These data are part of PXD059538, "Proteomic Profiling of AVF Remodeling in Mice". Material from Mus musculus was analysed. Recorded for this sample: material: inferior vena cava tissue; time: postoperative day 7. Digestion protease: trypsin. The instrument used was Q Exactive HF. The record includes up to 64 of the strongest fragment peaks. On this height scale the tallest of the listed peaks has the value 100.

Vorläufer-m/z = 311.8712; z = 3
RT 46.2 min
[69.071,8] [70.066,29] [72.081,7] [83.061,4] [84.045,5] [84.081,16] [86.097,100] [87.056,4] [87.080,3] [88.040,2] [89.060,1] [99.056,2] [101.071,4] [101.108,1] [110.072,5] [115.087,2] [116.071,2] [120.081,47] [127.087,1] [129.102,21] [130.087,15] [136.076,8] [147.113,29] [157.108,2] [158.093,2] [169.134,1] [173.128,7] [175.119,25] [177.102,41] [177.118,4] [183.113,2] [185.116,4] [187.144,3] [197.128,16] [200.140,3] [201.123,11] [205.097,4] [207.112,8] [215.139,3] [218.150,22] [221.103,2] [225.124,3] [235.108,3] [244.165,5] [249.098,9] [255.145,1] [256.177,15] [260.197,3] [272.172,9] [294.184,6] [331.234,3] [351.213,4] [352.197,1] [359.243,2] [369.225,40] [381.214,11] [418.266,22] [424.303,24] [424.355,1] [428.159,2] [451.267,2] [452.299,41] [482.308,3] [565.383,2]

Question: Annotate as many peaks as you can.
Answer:
- imm P, 70.07
- imm V, 72.08
- imm L/I, 86.10
- b2-NH3 2+, 120.08
- y1-H2O, 157.11
- y1-NH3, 158.09
- int VP-CO, 169.13
- y1, 175.12
- b3 2+, 177.12
- y3 2+, 185.12
- int VP, 197.13
- y2-NH3, 255.15
- b2, 256.18
- y2, 272.17
- y3-H2O, 351.21
- y3-NH3, 352.20
- y3, 369.23
- a4, 424.30
- b4, 452.30
- y4, 482.31
- b5, 565.38

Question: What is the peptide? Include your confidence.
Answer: RVPVIPPR
How sure: 99%

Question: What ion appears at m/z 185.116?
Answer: For m/z 185.116, the assignment is y3 2+: the last 3 residues (PPR), charge 2+.

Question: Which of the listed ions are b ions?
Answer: b2, b3, b4 and b5.

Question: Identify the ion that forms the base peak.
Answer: The ion imm L/I accounts for m/z 86.097: the immonium ion of leucine or isoleucine.

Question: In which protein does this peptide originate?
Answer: Prolargin (Prelp, Q9JK53), residues 92 to 99.